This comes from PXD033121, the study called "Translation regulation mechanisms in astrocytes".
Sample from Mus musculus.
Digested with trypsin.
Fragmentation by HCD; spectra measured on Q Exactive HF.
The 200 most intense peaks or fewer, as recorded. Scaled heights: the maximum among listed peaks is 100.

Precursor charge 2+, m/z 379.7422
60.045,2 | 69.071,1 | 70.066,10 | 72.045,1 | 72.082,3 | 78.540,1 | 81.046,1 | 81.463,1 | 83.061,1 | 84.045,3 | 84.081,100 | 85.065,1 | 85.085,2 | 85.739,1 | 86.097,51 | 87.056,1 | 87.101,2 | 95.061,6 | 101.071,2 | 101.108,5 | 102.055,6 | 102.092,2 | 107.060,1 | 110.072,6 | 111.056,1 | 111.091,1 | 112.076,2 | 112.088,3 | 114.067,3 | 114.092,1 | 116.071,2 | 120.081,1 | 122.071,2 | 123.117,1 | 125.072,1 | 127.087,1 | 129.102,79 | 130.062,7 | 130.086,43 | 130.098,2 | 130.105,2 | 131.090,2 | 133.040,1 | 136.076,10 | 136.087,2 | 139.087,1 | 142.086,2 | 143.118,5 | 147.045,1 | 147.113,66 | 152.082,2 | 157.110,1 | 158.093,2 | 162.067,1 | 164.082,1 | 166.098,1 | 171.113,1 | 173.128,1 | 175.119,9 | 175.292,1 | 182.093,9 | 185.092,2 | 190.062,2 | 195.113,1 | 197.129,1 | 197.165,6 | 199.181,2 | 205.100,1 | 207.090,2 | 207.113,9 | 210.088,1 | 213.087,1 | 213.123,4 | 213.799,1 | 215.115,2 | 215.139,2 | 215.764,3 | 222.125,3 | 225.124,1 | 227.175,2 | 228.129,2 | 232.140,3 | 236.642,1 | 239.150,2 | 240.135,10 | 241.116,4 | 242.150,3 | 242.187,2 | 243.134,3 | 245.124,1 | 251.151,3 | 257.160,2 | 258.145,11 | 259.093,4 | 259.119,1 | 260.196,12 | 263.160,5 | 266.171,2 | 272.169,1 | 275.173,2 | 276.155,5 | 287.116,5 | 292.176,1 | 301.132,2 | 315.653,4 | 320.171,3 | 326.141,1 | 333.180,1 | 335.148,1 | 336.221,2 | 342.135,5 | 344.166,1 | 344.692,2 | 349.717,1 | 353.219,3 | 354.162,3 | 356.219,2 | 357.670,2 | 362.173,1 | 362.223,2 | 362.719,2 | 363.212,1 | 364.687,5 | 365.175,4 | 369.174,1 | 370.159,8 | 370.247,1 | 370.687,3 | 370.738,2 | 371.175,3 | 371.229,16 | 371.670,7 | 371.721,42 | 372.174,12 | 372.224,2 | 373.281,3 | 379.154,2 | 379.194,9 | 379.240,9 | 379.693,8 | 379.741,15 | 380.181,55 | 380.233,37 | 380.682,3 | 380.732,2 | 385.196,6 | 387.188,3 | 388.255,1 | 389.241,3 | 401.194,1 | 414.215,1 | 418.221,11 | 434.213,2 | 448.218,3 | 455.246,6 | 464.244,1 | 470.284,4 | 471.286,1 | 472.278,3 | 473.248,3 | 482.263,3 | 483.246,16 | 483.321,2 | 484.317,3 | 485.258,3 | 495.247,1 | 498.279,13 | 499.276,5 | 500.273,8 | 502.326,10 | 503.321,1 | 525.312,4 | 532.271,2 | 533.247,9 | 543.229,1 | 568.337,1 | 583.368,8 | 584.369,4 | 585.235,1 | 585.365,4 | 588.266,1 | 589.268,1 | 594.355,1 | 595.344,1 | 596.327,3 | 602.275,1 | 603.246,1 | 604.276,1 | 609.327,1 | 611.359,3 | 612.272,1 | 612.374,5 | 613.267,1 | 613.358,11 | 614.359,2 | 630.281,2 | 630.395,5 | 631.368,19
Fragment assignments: y1 +K 147.113, y2 +L 260.196, y4 +GA 388.255, b2 +EI 243.134, b3 +K 371.229, b6 +GAL 612.374, y1-H2O 129.102, y1-NH3 130.086, y2-H2O 242.187, y4-H2O 370.247, b2-H2O 225.124, b3-H2O 353.219, b5-NH3 482.263, b6-H2O 594.355, b6-NH3 595.344, a1 102.055, a2 215.139, precursor-H2O^2 370.738, precursor^2 379.741, int GAL 242.150, int KGA 257.160, Imm-E-H2O 84.045, Imm-K-NH3 84.081, Imm-L/I 86.097, Imm-K 101.108, Imm-K-NH3+i 85.085, Imm-L/I+i 87.101, y1-NH3+i 131.090
Assignment: EIKGALK
Assignment confidence: 40%
Runners-up: KAGLLEK 10%; something unlisted 50%
Precursor neutral mass: 757.470 Da